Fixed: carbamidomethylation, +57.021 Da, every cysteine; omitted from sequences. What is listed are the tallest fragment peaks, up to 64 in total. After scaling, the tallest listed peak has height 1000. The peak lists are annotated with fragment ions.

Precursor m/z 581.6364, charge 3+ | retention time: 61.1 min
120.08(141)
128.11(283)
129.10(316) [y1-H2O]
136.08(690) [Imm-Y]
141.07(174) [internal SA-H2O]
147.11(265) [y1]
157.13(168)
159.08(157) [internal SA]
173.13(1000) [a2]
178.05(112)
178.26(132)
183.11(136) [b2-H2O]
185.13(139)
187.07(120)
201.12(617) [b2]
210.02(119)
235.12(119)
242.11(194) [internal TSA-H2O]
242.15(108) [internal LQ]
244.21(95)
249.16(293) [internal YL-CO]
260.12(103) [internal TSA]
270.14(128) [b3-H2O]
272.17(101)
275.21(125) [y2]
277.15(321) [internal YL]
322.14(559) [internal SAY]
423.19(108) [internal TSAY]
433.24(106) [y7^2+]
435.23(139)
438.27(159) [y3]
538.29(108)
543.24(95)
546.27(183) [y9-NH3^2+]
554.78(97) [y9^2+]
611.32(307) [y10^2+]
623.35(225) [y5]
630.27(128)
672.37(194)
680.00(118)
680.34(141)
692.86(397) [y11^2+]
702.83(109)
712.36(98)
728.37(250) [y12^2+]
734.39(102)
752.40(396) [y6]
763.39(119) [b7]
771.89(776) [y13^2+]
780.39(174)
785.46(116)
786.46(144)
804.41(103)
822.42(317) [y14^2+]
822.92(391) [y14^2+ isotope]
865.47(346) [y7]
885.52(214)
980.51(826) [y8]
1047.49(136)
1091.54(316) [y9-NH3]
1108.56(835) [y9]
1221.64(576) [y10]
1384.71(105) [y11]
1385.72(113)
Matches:
1) VTSAYLQDIENAYKK	0.99
Formula: C78H123N19O26; Calculated monoisotopic mass: 1741.8887 Da; Precursor error: -0.7 ppm; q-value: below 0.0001; Measured neutral mass: 1741.887 Da

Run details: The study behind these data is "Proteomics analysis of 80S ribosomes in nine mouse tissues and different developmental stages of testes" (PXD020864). Sample from Mus musculus. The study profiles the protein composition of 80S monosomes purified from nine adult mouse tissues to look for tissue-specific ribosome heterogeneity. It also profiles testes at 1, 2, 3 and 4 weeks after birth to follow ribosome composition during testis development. The sample: material: liver; time: adult; extract: 80S ribosome (monosome) proteins. The sample was digested using trypsin. Instrument used: Orbitrap Fusion Lumos. Fragmentation used: HCD.